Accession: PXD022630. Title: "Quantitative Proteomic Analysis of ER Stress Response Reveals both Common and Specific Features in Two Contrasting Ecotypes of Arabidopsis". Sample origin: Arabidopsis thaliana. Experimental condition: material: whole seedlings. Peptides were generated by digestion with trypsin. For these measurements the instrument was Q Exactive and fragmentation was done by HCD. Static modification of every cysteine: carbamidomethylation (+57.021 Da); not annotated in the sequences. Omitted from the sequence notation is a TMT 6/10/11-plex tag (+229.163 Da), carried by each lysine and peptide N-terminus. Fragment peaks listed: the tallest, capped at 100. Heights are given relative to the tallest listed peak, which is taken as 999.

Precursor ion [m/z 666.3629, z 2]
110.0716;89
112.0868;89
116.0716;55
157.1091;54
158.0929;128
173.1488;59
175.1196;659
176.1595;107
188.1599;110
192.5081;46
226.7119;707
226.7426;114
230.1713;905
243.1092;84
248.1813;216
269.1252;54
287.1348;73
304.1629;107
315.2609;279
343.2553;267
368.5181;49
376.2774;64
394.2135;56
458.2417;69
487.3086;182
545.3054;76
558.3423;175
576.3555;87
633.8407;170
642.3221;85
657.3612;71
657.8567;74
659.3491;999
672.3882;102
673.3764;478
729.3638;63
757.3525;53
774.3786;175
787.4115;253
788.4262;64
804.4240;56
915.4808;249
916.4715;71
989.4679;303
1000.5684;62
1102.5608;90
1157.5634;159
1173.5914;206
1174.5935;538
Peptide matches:
1. IGSAN[Deamidated]NQIER, probability 90%
PTMs: deamidation on N5
Theoretical neutral mass: 1330.7044 Da
Error: +5.2 ppm
Share of listed intensity explained: 64%
Bond coverage: 8 of 9
Measured neutral mass: 1330.711 Da
Stretches of unproven order: G2-S3
Fragment matches: {"659.35": "y5+", "230.17": "tag ion", "175.12": "y1+", "673.38": "b5+", "989.47": "y9+", "315.26": "a1+", "343.26": "b1+", "787.41": "b6+", "915.48": "b7+", "487.31": "b3+", "774.38": "y6+", "558.34": "b4+", "158.09": "y1-NH3+", "304.16": "y2+", "112.09": "immonium R-NH3", "642.32": "y5-NH3+", "243.11": "int NQ", "545.31": "y4+", "657.86": "parent-H2O++ isotope", "287.13": "y2-NH3+", "916.47": "b7+ isotope", "657.36": "parent-H2O++", "788.43": "b6+ isotope", "157.11": "y1-H2O+", "757.35": "y6-NH3+"}